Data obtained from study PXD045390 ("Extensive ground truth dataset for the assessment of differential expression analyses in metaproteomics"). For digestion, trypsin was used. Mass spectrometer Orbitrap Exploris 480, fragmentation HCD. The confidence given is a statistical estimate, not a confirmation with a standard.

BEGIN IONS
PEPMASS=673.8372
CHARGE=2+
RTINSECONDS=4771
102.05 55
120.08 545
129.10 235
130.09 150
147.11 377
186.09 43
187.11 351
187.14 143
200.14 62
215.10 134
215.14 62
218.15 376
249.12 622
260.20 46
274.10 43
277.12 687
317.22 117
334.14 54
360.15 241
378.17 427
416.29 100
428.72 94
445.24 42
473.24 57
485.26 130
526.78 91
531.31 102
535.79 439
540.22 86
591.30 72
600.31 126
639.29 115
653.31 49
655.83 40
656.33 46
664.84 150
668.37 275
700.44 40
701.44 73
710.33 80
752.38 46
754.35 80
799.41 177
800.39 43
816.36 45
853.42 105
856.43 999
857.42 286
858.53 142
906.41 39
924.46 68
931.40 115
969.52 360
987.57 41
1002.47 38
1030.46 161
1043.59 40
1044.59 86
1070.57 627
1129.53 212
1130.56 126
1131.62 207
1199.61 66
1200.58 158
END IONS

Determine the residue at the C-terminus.
K, that is, lysine.

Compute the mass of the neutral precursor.
With 1.00728 as the proton mass, (m/z − 1.00728) × 2 = 1345.660 Da.

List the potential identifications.
MLDDNNIDVVAK
Estimated confidence: highly likely
Close rivals: none

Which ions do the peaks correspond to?
ion	m/z
y_1	147.11
y_2	218.15
y_3	317.22
y_4	416.29
y_5	531.31
b_3	360.15
b_7	816.36
b_8	931.40
b_9	1030.46
b_10	1129.53
b_11	1200.58
y_1-H2O	129.10
y_1-NH3	130.09
y_2-H2O	200.14
y_9-H2O	969.52
y_9-H2O++	485.26
precursor-H2O++	664.84

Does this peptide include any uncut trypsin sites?
Count: 0.

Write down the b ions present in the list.
b3, b7, b8, b9, b10 and b11.

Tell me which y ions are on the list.
y1, y2, y3, y4 and y5.

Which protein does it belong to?
Ubiquitin carboxyl-hydrolase (GAO51_24590, A0A6L4GVN8, Bacteroides thetaiotaomicron), residues 312 to 323.